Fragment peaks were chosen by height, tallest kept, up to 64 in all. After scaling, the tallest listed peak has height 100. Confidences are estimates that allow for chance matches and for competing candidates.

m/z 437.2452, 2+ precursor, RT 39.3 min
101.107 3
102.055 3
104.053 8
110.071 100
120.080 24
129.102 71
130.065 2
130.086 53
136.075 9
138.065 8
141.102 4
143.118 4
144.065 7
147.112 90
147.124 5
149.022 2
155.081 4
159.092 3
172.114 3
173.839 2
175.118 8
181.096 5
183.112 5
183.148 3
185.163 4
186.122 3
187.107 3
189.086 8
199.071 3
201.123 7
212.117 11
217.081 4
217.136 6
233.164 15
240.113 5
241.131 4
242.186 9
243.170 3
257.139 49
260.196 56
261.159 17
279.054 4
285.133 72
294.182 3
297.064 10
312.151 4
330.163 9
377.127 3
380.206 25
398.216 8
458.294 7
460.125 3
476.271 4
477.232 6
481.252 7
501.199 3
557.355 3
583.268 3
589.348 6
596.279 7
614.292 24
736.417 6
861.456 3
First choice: HFITDIK - near certain, 98%
Mods: none
Elemental formula: C41H64N10O11
Theoretical neutral mass: 872.4756 Da
Bonds covered: 5 of 6
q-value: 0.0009
Matched peaks:
101.107 3 immonium K
102.055 3 ?
104.053 8 ?
110.071 100 immonium H
120.080 24 immonium F
129.102 71 y1-H2O
130.065 2 ?
130.086 53 y1-NH3
136.075 9 ?
138.065 8 ?
141.102 4 ?
143.118 4 ?
144.065 7 ?
147.112 90 y1
147.124 5 ?
149.022 2 ?
155.081 4 ?
159.092 3 ?
172.114 3 ?
173.839 2 ?
175.118 8 ?
181.096 5 ?
183.112 5 ?
183.148 3 ?
185.163 4 ?
186.122 3 ?
187.107 3 ?
189.086 8 int. TD-CO
199.071 3 int. TD-H2O
201.123 7 ?
212.117 11 ?
217.081 4 int. TD
217.136 6 ?
233.164 15 int. FI-CO
240.113 5 ?
241.131 4 b4-H2O 2+
242.186 9 y2-H2O
243.170 3 y2-NH3
257.139 49 a2
260.196 56 y2
261.159 17 int. FI
279.054 4 ?
285.133 72 b2
294.182 3 ?
297.064 10 ?
312.151 4 int. ITD-H2O
330.163 9 int. ITD
377.127 3 ?
380.206 25 b3-H2O
398.216 8 b3
458.294 7 ?
460.125 3 ?
476.271 4 y4
477.232 6 int. FITD
481.252 7 b4-H2O
501.199 3 ?
557.355 3 ?
583.268 3 ?
589.348 6 y5
596.279 7 b5-H2O
614.292 24 b5
736.417 6 y6
861.456 3 ?

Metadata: The digesting enzyme was trypsin. Setup: Q Exactive, HCD.